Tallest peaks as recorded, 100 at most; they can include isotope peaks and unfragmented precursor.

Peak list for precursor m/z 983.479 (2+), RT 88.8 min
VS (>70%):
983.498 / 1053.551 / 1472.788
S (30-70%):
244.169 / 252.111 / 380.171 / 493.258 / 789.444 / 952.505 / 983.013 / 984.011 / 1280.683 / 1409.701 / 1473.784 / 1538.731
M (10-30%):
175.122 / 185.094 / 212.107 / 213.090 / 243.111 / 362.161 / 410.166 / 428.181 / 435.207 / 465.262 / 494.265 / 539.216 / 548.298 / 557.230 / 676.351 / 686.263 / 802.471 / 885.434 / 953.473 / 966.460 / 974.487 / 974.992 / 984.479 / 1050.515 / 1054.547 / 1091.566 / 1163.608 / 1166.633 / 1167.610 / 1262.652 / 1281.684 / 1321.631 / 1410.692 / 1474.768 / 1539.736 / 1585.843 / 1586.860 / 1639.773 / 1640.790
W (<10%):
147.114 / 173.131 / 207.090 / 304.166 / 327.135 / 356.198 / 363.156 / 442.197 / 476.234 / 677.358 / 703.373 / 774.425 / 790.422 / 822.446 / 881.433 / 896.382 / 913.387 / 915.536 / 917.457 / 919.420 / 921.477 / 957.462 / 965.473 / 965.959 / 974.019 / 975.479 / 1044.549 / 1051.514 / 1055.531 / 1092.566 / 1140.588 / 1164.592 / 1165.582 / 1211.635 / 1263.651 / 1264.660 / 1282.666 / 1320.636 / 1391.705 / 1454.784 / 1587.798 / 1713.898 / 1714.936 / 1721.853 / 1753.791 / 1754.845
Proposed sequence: DPNTEENLTYLQLMER
ID confidence: very high, 99%
Runners-up: none
Calculated mass: 1964.9150 Da | Bond coverage: 14 of 15 | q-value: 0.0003 | Source protein: Plectin (PLEC, Q15149) | Residues: 4229-4244 | Species: Homo sapiens | Observed mass: 1964.943 Da
Marked peaks: 175.122 y1, 304.166 y2, 435.207 y3, 548.298 y4, 676.351 y5, 789.444 y6, 952.505 y7, 1053.551 y8, 1166.633 y9, 1280.683 y10, 1409.701 y11, 213.090 b2, 327.135 b3, 428.181 b4, 557.230 b5, 686.263 b6, 913.387 b8, 1262.652 y10-H2O, 1391.705 y11-H2O, 917.457 y15-NH3++, 410.166 b4-H2O, 539.216 b5-H2O, 896.382 b8-NH3, 185.094 a2, 974.487 precursor-H2O++, 442.197 int PNTE, 677.358 y5 isotope, 974.992 precursor-H2O++ isotope, 1054.547 y8 isotope, 1263.651 y10-H2O isotope, 1264.660 y10-H2O 2nd isotope, 1281.684 y10 isotope, 1410.692 y11 isotope

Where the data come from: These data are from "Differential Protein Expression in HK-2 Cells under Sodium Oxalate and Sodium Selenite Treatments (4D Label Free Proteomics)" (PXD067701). The sample material stems from Homo sapiens. Conditions of this sample: strain: HK-2; material: cells; treatment: sodium oxalate. Proteolysis was carried out with trypsin. Which instrument and fragmentation? Q Exactive and HCD.